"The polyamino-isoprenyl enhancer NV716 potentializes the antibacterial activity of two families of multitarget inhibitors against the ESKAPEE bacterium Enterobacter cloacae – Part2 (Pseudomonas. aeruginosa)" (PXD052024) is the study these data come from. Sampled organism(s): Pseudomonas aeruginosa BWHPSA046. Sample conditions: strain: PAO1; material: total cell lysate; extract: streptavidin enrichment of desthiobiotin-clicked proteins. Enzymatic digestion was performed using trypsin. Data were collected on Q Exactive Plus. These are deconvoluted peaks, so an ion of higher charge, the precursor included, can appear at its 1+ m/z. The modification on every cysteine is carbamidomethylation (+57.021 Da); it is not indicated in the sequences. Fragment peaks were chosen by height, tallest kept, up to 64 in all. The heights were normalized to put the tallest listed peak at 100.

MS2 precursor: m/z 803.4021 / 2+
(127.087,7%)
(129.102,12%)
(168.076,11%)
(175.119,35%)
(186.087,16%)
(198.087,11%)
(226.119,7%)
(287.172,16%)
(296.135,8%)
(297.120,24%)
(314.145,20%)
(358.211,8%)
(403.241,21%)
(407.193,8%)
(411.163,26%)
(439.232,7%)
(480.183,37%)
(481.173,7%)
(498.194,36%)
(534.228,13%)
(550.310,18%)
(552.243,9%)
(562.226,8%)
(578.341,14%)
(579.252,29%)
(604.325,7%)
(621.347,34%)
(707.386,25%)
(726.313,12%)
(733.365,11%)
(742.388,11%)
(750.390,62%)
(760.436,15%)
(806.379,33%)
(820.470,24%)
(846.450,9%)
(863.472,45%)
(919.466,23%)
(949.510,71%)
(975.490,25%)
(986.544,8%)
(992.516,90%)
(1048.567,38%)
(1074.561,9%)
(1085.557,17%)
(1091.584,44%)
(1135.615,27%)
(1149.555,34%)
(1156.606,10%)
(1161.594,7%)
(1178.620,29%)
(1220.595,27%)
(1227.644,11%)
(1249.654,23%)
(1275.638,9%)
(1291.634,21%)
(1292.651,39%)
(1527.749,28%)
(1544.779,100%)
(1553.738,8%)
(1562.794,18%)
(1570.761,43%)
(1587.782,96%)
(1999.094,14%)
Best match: GTGVAATELGLM[Oxidation]AGADR (high, 90%)
Modified residues: oxidation on M12; Chemical formula: C65H112N20O25S; Bonds covered: 6 of 16; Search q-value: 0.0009; Measured neutral mass: 1604.790 Da; Order not shown by the fragments: G1-V4, T7-E8, G10-D16
Assignments: y1 at 175.119 | b3-H2O at 198.087 | b6-H2O at 439.232 | y8-CH4SO at 742.388 | y8 at 806.379 | y9 at 919.466 | y11-CH4SO at 1085.557 | y11 at 1149.555 | y12 at 1220.595 | y13 at 1291.634